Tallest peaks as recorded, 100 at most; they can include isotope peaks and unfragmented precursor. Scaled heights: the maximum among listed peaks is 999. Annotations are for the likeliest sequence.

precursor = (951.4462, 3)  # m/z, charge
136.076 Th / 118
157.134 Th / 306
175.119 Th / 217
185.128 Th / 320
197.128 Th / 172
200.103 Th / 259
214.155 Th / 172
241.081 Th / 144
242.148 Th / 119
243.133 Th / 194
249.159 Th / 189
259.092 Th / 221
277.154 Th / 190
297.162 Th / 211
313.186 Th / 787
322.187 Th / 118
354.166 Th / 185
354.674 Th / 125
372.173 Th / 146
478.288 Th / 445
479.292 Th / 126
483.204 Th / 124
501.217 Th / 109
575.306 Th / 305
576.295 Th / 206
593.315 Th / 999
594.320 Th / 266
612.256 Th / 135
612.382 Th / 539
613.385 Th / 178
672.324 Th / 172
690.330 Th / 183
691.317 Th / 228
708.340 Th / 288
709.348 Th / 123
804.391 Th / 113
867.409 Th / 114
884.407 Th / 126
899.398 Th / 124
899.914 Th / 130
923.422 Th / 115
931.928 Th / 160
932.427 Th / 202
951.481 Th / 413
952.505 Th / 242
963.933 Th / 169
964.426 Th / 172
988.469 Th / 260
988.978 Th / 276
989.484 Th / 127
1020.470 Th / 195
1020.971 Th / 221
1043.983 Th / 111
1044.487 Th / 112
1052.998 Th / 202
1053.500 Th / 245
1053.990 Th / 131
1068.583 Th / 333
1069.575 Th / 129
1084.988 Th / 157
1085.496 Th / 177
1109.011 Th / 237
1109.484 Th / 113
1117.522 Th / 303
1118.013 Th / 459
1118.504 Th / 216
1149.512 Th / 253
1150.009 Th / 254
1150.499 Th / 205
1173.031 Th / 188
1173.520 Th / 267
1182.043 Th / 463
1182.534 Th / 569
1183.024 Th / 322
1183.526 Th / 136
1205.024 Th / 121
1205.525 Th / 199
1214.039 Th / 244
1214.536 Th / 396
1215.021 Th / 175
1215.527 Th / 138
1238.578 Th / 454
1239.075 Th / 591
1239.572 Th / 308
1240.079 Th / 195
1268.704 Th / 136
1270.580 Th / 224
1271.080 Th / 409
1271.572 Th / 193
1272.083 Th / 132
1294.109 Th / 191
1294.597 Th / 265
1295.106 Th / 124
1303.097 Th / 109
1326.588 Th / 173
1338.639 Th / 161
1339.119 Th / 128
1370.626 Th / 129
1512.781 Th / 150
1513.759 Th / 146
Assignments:
175.119,y1 +R
322.187,y2 +F
478.288,y3 +R
593.315,y4 +D
297.162,y4++
708.340,y5 +N(deam)
354.674,y5++
899.398,y14++
963.933,y15++ +E
1020.470,y16++ +L
1084.988,y17++ +E
1149.512,y18++ +E
1214.039,y19++ +E
1270.580,y20++ +L
185.128,b2 +IA
313.186,b3 +Q
575.306,y4-H2O
576.295,y4-NH3
690.330,y5-H2O
691.317,y5-NH3
804.391,y6-NH3
867.409,y14-CH4SO++
931.928,y15-CH4SO++
988.469,y16-CH4SO++
1052.998,y17-CH4SO++
1205.024,y19-H2O++
1205.525,y19-NH3++
1238.578,y20-CH4SO++
157.134,a2
354.166,internal LEE-H2O
372.173,internal LEE
501.217,internal LEEE
479.292,y3 isotope
594.320,y4 isotope
709.348,y5 isotope
932.427,y15-CH4SO++ isotope
988.978,y16-CH4SO++ isotope
989.484,y16-CH4SO++ 2nd isotope
1020.971,y16++ isotope
1053.500,y17-CH4SO++ isotope
1085.496,y17++ isotope
1150.009,y18++ isotope
1214.536,y19++ isotope
1239.075,y20-CH4SO++ isotope
1239.572,y20-CH4SO++ 2nd isotope
1240.079,y20-CH4SO++ 3rd isotope
1271.080,y20++ isotope
1271.572,y20++ 2nd isotope
1272.083,y20++ 3rd isotope
Suggested sequence: IAQLEEELEEEQSNM(ox)ELLN(deam)DRFR
ID confidence: very high
Calculated monoisotopic mass: 2851.3182 Da
Explained intensity: 54%
Bonds covered: 13 of 22
Source protein: Myosin-10 (Myh10, Q61879)
Residues: 1738-1760
Organism: Mus musculus
Precursor neutral mass: 2851.317 Da
Residues the ladder does not order: I1-A2, E10-L18

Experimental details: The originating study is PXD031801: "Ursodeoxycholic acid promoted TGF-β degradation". Material from Mus musculus was analysed. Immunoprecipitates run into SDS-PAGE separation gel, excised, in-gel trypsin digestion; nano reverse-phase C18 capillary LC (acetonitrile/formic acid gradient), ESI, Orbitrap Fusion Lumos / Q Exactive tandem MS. Peptides were produced with trypsin as the protease. Instrument used: Orbitrap Fusion Lumos. Fragmentation used: HCD.